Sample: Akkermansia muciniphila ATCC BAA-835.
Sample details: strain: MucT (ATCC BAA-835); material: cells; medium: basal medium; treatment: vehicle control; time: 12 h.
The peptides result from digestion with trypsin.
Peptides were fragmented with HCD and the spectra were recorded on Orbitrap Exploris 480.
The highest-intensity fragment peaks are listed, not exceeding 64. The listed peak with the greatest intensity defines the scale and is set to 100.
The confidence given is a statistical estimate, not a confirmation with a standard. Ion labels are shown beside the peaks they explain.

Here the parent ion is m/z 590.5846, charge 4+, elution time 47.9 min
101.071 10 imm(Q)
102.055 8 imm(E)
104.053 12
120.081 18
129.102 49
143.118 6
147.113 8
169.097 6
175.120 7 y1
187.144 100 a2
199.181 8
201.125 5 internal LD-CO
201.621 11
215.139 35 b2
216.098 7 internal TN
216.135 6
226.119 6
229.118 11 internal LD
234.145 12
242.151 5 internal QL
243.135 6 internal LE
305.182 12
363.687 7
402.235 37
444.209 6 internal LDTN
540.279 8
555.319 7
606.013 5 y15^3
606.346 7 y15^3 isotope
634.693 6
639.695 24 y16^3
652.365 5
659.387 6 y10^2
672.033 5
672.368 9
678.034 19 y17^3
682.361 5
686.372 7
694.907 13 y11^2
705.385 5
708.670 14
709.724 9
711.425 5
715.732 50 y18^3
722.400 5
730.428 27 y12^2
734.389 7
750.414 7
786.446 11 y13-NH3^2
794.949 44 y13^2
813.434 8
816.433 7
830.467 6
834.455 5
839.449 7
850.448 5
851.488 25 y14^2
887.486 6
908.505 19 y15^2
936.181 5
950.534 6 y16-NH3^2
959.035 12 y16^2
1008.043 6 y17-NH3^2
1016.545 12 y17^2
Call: TILDTNLEAAYEIARQLRLR
Match probability: 99%
Mods: none
Intensity explained: 58%
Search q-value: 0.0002
Neutral mass: 2358.309 Da
Residues the ladder does not order: T1-I2, Y11-L19